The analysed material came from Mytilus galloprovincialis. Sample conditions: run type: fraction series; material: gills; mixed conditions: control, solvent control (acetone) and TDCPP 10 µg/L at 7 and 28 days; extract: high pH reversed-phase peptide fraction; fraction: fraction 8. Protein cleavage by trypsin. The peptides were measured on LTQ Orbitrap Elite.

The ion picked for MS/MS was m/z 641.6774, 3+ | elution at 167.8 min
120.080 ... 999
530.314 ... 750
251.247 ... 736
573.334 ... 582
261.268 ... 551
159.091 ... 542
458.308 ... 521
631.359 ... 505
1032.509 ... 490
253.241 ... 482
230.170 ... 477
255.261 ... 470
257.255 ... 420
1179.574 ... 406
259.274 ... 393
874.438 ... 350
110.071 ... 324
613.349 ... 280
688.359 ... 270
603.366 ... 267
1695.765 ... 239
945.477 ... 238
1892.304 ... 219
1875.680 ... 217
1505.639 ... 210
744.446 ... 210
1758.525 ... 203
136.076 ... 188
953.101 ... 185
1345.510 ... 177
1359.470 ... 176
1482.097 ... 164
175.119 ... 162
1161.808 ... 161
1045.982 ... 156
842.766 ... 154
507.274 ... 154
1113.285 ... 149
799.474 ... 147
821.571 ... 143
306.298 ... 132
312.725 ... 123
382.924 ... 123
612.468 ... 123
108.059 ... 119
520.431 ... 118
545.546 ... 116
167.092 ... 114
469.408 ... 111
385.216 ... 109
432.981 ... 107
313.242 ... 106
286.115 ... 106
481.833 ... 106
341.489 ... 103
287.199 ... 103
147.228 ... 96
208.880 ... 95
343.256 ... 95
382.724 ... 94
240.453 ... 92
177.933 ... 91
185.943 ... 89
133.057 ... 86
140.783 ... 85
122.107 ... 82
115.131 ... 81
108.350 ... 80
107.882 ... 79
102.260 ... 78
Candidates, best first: {"DGK[TMT6plex]TIFSAWDDGIIR": "99%"}
Mods: a TMT 6/10/11-plex tag on K3; Calculated monoisotopic mass: 1922.0101 Da; Precursor mass error: +0.2 ppm; Share of listed intensity explained: 43%; Cleavages seen: 10 of 14; Neutral mass: 1922.010 Da; Order not shown by the fragments: D1-K3, G12-I14
What each peak is:
ion	m/z
immonium F	120.080
immonium W	159.091
y1	175.119
whole tag	230.170
y4	458.308
b3	530.314
y5	573.334
a4	603.366
b4-H2O	613.349
b4	631.359
y6	688.359
b5	744.446
y7	874.438
y8	945.477
y9	1032.509
y10	1179.574